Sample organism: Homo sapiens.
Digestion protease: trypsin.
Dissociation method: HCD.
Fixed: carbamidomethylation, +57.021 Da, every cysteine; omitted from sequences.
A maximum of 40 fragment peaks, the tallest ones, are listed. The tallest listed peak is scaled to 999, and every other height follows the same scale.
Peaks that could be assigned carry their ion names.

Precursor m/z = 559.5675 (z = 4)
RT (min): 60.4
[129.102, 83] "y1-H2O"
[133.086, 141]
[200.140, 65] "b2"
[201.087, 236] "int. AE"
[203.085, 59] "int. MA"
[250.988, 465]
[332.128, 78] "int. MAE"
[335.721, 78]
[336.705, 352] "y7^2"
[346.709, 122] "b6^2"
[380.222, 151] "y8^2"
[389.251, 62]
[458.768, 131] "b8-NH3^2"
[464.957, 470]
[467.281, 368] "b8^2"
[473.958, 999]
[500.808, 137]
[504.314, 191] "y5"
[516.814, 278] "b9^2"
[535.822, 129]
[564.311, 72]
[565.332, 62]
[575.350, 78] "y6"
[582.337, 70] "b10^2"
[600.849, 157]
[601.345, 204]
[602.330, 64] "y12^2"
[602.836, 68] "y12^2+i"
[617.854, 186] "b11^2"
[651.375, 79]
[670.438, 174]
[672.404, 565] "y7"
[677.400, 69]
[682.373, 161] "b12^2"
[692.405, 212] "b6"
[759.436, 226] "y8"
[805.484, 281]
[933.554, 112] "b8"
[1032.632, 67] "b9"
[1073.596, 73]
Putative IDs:
1. KAIHELIQVMAELSPAAKTGK, probability 0.99
Modified residues: none
Elemental formula: C99H171N27O29S
Matched intensity: 52%
Protein match: Interferon gamma (IFNG, P01579)
Location: 131-151
Protein's organism: Homo sapiens
Precursor neutral mass: 2234.241 Da